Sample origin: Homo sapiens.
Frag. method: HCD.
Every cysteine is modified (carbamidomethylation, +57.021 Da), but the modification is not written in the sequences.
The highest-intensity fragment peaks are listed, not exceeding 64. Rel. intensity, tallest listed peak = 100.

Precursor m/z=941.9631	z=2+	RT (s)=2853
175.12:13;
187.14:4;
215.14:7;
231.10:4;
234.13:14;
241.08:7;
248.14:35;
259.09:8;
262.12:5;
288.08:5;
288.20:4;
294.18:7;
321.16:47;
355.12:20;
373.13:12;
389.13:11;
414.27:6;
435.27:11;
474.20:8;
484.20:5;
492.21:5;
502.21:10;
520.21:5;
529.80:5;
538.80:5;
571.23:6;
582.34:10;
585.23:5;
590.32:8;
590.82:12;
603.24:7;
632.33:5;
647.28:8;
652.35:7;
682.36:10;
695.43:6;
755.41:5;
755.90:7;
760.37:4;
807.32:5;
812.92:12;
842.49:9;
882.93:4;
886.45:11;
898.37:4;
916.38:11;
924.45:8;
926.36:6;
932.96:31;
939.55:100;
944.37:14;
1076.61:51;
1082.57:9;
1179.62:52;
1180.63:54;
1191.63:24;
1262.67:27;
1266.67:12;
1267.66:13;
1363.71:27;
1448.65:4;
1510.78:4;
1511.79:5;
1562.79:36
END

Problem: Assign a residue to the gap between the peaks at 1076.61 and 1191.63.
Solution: The gap equals 115.02 and corresponds to aspartate (D), which has a residue mass of 115.03.

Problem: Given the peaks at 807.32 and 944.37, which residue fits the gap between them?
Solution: The difference is 137.05, which corresponds to histidine (H), residue mass 137.06.

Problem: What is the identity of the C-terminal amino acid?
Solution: Arginine, symbol R.

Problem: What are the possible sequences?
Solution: EENFTADHPFLFFIR (confidence 0.99)

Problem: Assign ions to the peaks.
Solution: 175.12 y1 +R | 288.20 y2 +I | 435.27 y3 +F | 582.34 y4 +F | 695.43 y5 +L | 842.49 y6 +F | 939.55 y7 +P | 1076.61 y8 +H | 538.80 y8++ | 1191.63 y9 +D | 1262.67 y10 +A | 1363.71 y11 +T | 682.36 y11++ | 1510.78 y12 +F | 755.90 y12++ | 812.92 y13++ +N | 259.09 b2 +EE | 373.13 b3 +N | 520.21 b4 +F | 807.32 b7 +TAD | 944.37 b8 +H | 1448.65 b12 | 241.08 b2-H2O | 355.12 b3-H2O | 603.24 b5-H2O | 926.36 b8-H2O | 231.10 a2 | 492.21 a4 | 916.38 a8 | 932.96 parent-H2O++ | 262.12 NF internal | 652.35 PFLFF internal | 1511.79 y12 isotope

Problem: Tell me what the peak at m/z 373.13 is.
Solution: That peak, m/z 373.13, is b3: the first 3 residues (EEN), charge 1+.

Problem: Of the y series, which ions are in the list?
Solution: y1, y2, y3, y4, y5, y6, y7, y8, y9, y10, y11, y12 and y13.

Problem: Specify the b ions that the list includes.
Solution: b2, b3, b4, b7, b8 and b12.